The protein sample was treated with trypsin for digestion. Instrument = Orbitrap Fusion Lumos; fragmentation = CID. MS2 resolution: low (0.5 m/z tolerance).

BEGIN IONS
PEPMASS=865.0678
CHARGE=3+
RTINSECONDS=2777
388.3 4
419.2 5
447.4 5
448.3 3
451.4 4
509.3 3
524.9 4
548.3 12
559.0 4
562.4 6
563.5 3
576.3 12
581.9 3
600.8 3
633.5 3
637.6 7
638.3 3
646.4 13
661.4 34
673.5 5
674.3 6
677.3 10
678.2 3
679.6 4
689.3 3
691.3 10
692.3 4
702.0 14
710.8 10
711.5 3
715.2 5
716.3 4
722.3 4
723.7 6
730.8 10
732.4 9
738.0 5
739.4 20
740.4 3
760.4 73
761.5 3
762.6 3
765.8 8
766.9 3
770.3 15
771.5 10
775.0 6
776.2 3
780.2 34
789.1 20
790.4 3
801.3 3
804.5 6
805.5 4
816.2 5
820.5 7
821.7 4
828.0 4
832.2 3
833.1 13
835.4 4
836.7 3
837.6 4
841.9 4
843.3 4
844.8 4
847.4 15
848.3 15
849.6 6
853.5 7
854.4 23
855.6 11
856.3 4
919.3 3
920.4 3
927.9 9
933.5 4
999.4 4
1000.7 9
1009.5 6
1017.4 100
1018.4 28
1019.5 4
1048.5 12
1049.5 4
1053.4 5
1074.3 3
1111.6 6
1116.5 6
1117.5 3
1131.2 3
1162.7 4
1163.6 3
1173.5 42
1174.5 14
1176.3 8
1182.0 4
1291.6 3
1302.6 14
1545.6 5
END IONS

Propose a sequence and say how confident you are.
LEEK(tmtpro)EDNEEGVYDYENTGR, probability 99%

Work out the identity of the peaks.
447.4 y4; 576.3 y5; 854.4 y7; 1017.4 y8; 1116.5 y9; 1173.5 y10; 1302.6 y11; 1545.6 y13; 1111.6 y16(2+); 804.5 b4; 933.5 b5; 1048.5 b6; 1162.7 b7; 1291.6 b8; 646.4 b8(2+); 710.8 b9(2+); 789.1 b11(2+); 927.9 b13(2+); 1009.5 b14(2+); 1131.2 b16(2+); 722.3 y6-NH3; 999.4 y8-H2O; 702.0 b9-H2O(2+); 1000.7 b14-H2O(2+); 730.8 b10-NH3(2+) or b10-H2O(2+); 739.4 y6 or b10(2+); 805.5 b4 isotope; 855.6 y7 isotope; 1018.4 y8 isotope; 1049.5 b6 isotope; 1117.5 y9 isotope; 1163.6 b7 isotope; 1174.5 y10 isotope

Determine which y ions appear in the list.
y4, y5, y7, y8, y9, y10, y11, y13 and y16.

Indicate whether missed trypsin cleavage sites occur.
Yes, 1; the enzyme did not cut after K4.